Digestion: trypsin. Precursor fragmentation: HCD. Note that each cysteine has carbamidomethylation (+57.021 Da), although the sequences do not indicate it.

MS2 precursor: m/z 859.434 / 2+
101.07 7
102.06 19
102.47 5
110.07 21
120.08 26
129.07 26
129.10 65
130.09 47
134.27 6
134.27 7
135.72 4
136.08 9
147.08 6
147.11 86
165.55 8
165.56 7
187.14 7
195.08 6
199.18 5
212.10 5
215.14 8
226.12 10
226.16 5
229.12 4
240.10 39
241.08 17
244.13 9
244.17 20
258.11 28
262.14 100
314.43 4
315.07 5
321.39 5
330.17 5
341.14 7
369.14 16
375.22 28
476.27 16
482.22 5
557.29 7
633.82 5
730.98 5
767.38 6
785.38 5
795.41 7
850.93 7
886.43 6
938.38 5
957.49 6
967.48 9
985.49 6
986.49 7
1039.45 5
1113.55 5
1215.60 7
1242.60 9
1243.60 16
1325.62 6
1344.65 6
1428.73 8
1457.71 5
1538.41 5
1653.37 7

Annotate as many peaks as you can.
147.11 → y1 +K
262.14 → y2 +D
375.22 → y3 +I
476.27 → y4 +T
258.11 → b2 +EQ
785.38 → b6
886.43 → b7 +T
985.49 → b8 +V
1113.55 → b9 +Q
1242.60 → b10 +E
129.10 → y1-18
130.09 → y1-17
244.13 → y2-18
240.10 → b2-18
241.08 → b2-17
369.14 → b3-18
482.22 → b4-18
767.38 → b6-18
967.48 → b8-18
1325.62 → b11-18
102.06 → a1
850.93 → precursor-17^2+
187.14 → int TI-28
215.14 → int TI
229.12 → int ID
330.17 → int TID
101.07 → imm(Q)
986.49 → b8 iso1

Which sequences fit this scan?
- EQELERTVQETIDK: 0.99

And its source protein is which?
Golgin subfamily A member 4 (Golga4, Q91VW5), residues 2020 to 2033.